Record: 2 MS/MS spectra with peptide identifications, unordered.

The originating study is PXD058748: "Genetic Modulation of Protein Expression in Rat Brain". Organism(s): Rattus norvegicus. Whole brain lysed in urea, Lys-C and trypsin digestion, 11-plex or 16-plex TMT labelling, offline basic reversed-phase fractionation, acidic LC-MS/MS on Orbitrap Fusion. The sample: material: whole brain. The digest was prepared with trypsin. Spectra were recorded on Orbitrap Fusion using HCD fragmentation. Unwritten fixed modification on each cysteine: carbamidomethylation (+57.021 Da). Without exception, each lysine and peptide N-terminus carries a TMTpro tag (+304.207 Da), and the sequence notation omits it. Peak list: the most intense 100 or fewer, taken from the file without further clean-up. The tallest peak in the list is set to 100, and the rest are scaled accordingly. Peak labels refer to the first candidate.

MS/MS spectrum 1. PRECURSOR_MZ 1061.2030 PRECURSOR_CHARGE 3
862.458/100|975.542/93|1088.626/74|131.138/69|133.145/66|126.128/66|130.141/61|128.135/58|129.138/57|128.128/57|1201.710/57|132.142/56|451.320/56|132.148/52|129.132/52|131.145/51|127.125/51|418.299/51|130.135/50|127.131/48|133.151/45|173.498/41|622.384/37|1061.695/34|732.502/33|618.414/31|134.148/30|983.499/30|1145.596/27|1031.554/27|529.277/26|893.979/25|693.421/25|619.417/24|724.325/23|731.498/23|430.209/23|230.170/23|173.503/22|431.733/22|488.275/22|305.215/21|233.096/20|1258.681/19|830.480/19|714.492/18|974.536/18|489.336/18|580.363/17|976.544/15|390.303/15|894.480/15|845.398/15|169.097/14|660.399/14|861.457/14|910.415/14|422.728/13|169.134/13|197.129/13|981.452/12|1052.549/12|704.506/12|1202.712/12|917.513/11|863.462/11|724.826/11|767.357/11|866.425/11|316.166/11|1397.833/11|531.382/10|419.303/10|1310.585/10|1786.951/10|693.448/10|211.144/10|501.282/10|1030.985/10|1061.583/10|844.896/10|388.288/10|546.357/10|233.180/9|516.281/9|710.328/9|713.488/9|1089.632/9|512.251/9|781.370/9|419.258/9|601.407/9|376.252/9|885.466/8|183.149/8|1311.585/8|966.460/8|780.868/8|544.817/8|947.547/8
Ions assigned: 451.320 -> y1 +K | 580.363 -> y2 +E | 693.448 -> y3 +L | 767.357 -> b4 | 866.425 -> b5 +V | 981.452 -> b6 +D | 1310.585 -> b9 +NSQ | 724.325 -> b10^2 +H | 780.868 -> b11^2 +L | 844.896 -> b12^2 +Q | 305.215 -> tag ion | 126.128 -> tag reporter | 127.125 -> tag reporter | 127.131 -> tag reporter | 128.128 -> tag reporter | 128.135 -> tag reporter | 129.132 -> tag reporter | 129.138 -> tag reporter | 130.135 -> tag reporter | 130.141 -> tag reporter | 131.138 -> tag reporter | 131.145 -> tag reporter | 132.142 -> tag reporter | 132.148 -> tag reporter | 133.145 -> tag reporter | 133.151 -> tag reporter | 134.148 -> tag reporter | 724.826 -> b10^2 iso1 | 781.370 -> b11^2 iso1 | 845.398 -> b12^2 iso1 | 1311.585 -> b9 iso1
Top hit: EDSMVDNSQHLQIEELMNALEK, 90%
Mods: only the fixed ones
Matched intensity: 44%
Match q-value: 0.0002
Neutral mass: 3180.587 Da
Order not shown by the fragments: E1-M4, N7-Q9, I13-A19

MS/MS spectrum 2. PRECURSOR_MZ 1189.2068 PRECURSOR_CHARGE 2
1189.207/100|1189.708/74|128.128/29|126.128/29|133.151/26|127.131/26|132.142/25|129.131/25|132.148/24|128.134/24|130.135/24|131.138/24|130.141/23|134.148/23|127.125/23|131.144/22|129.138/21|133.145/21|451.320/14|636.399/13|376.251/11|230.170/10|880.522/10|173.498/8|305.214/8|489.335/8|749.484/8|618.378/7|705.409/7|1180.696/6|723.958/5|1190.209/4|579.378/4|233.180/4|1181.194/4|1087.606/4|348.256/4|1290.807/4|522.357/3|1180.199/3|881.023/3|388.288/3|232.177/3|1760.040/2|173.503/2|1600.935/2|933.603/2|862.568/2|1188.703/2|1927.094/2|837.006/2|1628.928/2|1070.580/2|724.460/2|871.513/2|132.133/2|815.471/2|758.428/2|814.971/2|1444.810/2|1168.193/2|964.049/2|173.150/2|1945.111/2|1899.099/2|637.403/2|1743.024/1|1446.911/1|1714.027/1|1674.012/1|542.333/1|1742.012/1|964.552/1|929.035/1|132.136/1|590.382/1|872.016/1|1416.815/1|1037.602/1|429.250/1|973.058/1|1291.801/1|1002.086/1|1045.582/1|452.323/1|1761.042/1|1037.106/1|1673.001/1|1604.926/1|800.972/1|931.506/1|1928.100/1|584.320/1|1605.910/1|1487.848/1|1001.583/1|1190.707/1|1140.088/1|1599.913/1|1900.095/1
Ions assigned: 451.320 -> y1 +K | 522.357 -> y2 +A | 579.378 -> y3 +G | 636.399 -> y4 +G | 749.484 -> y5 +L | 862.568 -> y6 +I | 933.603 -> y7 +A | 1290.807 -> y10 +PFL | 1446.911 -> y11 +R | 723.958 -> y11^2 | 1673.001 -> y13 +PE | 837.006 -> y13^2 | 1760.040 -> y14 +S | 880.522 -> y14^2 | 1001.583 -> y16^2 +LE | 376.251 -> b1 +A | 489.335 -> b2 +L | 618.378 -> b3 +E | 705.409 -> b4 +S | 931.506 -> b6 +PE | 1087.606 -> b7 +R | 1444.810 -> b10 +PFL | 758.428 -> b11^2 +A | 1628.928 -> b12 +I | 814.971 -> b12^2 | 1742.012 -> b13 +L | 871.513 -> b13^2 | 1927.094 -> b16 +GGA | 964.049 -> b16^2 | 1070.580 -> b7-17 | 584.320 -> b8-17^2 | 348.256 -> a1 | 590.382 -> a3 | 1416.815 -> a10 | 1600.935 -> a12 | 1714.027 -> a13 | 1899.099 -> a16 | 1180.199 -> precursor-18^2 | 1180.696 -> precursor-17^2 | 1189.207 -> precursor^2 | 429.250 -> internal PFLA | 542.333 -> internal PFLAI | 305.214 -> tag ion | 126.128 -> tag reporter | 127.125 -> tag reporter | 127.131 -> tag reporter | 128.128 -> tag reporter | 128.134 -> tag reporter | 129.131 -> tag reporter | 129.138 -> tag reporter | 130.135 -> tag reporter | 130.141 -> tag reporter | 131.138 -> tag reporter | 131.144 -> tag reporter | 132.133 -> tag reporter | 132.136 -> tag reporter | 132.142 -> tag reporter | 132.148 -> tag reporter | 133.145 -> tag reporter | 133.151 -> tag reporter | 134.148 -> tag reporter | 452.323 -> y1 iso1 | 637.403 -> y4 iso1 | 724.460 -> y11^2 iso1 | 815.471 -> b12^2 iso1 | 872.016 -> b13^2 iso1 | 881.023 -> y14^2 iso1 | 964.552 -> b16^2 iso1 | 1002.086 -> y16^2 iso1 | 1181.194 -> precursor-17^2 iso1 | 1189.708 -> precursor^2 iso1 | 1190.209 -> precursor^2 iso2 | 1190.707 -> precursor^2 iso3 | 1291.801 -> y10 iso1 | 1674.012 -> y13 iso1 | 1743.024 -> b13 iso1 | 1761.042 -> y14 iso1 | 1900.095 -> a16 iso1 | 1928.100 -> b16 iso1
Top hit: ALESPERPFLAILGGAK, 99%
Mods: only the fixed ones
Matched intensity: 94%
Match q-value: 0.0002
Neutral mass: 2376.399 Da
Order not shown by the fragments: P5-E6, P8-L10